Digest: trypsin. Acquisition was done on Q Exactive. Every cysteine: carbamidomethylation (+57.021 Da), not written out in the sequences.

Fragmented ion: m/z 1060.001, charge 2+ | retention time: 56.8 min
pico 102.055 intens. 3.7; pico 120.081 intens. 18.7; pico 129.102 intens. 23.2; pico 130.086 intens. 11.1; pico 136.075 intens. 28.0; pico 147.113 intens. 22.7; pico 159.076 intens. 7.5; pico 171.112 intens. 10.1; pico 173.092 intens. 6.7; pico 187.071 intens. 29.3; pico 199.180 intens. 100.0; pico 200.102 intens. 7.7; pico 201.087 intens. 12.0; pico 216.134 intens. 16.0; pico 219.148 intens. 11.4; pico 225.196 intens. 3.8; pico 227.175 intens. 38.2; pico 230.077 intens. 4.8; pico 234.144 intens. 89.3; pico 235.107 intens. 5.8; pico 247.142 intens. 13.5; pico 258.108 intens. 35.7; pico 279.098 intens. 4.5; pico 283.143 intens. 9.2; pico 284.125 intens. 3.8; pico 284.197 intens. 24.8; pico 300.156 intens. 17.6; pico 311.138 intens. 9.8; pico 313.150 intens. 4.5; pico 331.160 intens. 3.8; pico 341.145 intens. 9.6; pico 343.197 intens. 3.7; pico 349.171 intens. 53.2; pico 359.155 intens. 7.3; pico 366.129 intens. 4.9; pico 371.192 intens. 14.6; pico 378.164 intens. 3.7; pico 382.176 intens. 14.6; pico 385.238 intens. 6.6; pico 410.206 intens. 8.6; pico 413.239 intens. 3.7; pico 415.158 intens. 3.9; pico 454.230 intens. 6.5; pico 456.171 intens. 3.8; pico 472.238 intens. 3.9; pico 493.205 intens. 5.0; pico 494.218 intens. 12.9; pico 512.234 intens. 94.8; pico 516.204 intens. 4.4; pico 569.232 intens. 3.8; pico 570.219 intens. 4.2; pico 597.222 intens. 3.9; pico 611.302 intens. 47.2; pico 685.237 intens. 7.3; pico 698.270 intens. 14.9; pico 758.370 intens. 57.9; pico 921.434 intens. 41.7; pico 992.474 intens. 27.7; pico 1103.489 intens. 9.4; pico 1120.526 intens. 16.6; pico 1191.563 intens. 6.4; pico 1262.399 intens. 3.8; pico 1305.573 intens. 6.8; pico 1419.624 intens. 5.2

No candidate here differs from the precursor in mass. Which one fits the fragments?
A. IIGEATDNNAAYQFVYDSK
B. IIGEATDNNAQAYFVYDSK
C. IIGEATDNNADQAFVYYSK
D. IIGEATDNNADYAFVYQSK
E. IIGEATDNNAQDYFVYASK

B = IIGEATDNNAQAYFVYDSK. b and y ions matched to peaks: 11 for A, 13 for B, 7 for C, 7 for D and 8 for E.

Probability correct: 0.99
Fragment matches: 147.113: y1, 234.144: y2, 349.171: y3, 512.234: y4, 611.302: y5, 758.370: y6, 921.434: y7, 992.474: y8, 1120.526: y9, 1191.563: y10, 227.175: b2, 284.197: b3, 413.239: b4, 129.102: y1-H2O, 130.086: y1-NH3, 216.134: y2-H2O, 331.160: y3-H2O, 199.180: a2, 159.076: int GE-CO, 171.112: int IG, 173.092: int AT, 187.071: int GE, 200.102: int AQ, 201.087: int EA, 219.148: int FV-CO, 230.077: int DN, 235.107: int AY, 247.142: int FV, 258.108: int GEA, 279.098: int YD, 283.143: int YF-CO, 300.156: int IGE, 311.138: int YF, 359.155: int GEAT, 366.129: int YDS, 371.192: int IGEA, 378.164: int VYD, 382.176: int AYF, 410.206: int YFV, 415.158: int DNNA, 102.055: imm. E, 120.081: imm. F, 136.075: imm. Y